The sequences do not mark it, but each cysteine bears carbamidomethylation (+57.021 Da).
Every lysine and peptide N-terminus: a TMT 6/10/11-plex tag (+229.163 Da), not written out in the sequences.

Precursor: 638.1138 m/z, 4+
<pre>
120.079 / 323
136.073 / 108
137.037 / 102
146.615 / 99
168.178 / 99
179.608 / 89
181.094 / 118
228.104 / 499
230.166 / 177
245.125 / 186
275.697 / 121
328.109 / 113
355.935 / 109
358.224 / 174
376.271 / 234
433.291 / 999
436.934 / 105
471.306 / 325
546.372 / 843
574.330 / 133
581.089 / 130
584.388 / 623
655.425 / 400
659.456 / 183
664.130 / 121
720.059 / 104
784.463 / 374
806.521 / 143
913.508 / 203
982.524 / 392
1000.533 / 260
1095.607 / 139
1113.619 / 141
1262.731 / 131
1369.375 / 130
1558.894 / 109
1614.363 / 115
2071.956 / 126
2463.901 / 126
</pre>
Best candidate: QLLAEESLPTTPFSFILGK
P(correct): 0.99
Formula: C114[13C]8H195N23[15N]2O33 | Error: -11.6 ppm | Matched intensity: 69% | Backbone bonds with an ion: 13 of 18 | Protein: WD repeat-containing protein 75 (Wdr75, Q3U821) | Observed mass: 2548.426 Da
Matched peaks: y1 = 376.27, y2 = 433.29, y3 = 546.37, y4 = 659.46, y5 = 806.52, b1 = 358.22, b2 = 471.31, b3 = 584.39, b4 = 655.43, b5 = 784.46, b6 = 913.51, b7 = 1000.53, b8 = 1113.62, b7-H2O = 982.52, b8-H2O = 1095.61, internal PF = 245.13, imm. F = 120.08, intact tag = 230.17

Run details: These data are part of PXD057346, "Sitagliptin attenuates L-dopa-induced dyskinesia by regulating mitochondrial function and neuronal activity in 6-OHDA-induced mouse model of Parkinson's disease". The sample analysed here came from Mus musculus. The sample: run type: fraction series; material: striatum; mixed conditions: vehicle + L-dopa and sitagliptin + L-dopa; fraction: fraction 03. Proteins were cut into peptides with trypsin. MS2 spectra: HCD, acquired on Orbitrap Exploris 240.